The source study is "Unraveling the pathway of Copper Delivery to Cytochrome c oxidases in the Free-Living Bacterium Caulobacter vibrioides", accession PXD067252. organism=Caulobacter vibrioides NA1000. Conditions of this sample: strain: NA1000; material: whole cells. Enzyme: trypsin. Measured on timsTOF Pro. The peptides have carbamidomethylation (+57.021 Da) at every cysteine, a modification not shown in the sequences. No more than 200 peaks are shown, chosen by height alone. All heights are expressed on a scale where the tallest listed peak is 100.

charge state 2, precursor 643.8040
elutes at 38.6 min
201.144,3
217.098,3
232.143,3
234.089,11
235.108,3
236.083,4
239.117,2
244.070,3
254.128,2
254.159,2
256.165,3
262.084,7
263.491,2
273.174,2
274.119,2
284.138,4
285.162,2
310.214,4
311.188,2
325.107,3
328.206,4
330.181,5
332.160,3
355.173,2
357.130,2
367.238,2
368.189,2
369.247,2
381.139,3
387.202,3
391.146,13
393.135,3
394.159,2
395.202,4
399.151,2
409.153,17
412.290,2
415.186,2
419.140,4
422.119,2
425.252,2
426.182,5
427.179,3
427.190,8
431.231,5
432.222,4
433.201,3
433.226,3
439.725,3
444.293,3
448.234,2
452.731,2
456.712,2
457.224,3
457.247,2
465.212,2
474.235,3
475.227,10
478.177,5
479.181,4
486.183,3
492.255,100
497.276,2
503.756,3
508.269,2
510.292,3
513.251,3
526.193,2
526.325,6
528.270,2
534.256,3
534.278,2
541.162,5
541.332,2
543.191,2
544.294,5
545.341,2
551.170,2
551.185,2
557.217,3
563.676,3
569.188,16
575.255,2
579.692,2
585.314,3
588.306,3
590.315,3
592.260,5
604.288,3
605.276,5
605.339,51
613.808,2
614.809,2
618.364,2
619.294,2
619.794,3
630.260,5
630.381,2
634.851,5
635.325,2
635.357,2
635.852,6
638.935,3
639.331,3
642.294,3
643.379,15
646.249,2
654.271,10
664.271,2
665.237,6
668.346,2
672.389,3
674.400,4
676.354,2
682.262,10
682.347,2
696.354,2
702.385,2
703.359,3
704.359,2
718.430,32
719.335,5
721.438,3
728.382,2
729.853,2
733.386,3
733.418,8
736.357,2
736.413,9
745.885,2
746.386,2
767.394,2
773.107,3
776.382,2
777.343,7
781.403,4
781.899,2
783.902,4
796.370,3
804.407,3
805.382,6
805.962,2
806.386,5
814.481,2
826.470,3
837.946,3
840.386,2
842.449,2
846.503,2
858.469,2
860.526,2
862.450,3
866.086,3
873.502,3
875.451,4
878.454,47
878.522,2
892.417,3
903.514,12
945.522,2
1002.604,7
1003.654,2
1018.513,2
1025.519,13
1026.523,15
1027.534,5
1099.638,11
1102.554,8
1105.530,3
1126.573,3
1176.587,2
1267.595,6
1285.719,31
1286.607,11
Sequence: CTFCIIPYGR
Conf.: 99%
Modifications: only the fixed ones
Molecular formula: C57H87N15O15S2
Calculated monoisotopic mass: 1285.5947 Da
Mass error: -1.0 ppm
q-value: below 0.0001
From protein: tRNA 2-methylthioadenosine synthase-like protein (CCNA_03798, A0A0H3CEE4)
Organism: Caulobacter vibrioides
Labelled peaks: 232.143 y2; 234.089 a2; 244.070 b2-H2O; 262.084 b2; 274.119 CI internal; 387.202 CII internal; 391.146 b3-H2O; 395.202 y3; 409.153 b3; 431.231 IPYG internal; 439.725 y7 2+; 475.227 y4-NH3; 492.255 y4; 551.170 b4-H2O; 569.188 b4; 588.306 y5-NH3; 605.339 y5; 654.271 a5; 682.262 b5; 718.430 y6; 777.343 b6-H2O; 878.454 y7; 892.417 b7; 1025.519 y8; 1026.523 y8 iso1; 1027.534 y8 iso2; 1126.573 y9; 1286.607 precursor
Looks chimeric with: WPVGLSTTVAVR/2 at m/z 643.37, with 284.138 b2; 444.293 y4; 545.341 y5; 733.418 y7; 846.503 y8; 1099.638 y11